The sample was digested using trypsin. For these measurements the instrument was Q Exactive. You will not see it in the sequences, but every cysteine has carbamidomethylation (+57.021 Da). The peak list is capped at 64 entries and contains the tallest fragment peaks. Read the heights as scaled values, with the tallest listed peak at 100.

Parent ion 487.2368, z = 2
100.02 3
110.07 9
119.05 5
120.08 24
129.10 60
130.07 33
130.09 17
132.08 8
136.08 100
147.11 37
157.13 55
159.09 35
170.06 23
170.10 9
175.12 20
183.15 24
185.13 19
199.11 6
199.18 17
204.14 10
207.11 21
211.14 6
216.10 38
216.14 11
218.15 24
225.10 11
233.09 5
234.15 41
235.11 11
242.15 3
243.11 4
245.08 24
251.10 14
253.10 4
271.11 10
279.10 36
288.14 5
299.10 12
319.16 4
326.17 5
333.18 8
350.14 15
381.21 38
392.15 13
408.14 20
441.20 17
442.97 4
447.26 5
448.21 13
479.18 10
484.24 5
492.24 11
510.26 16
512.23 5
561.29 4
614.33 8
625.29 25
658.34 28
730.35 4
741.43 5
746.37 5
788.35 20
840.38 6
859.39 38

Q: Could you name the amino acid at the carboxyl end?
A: Lysine, symbol K.

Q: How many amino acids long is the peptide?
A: Length: 8 residues.

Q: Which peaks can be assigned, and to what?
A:
* 147.11 = y1 +K
* 218.15 = y2 +A
* 333.18 = y3 +D
* 448.21 = y4 +D
* 561.29 = y5 +I
* 658.34 = y6 +P
* 129.10 = y1-H2O
* 130.09 = y1-NH3
* 288.14 = a2
* 159.09 = imm. W

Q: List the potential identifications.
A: WEPIDDAK
Est. probability: 0.98
Looks chimeric with: IAYDEFSK/2 at m/z 486.74, with b2 185.13, y2 234.15, y3 381.21, y4 510.26, y5 625.29, y6 788.35, y7 859.39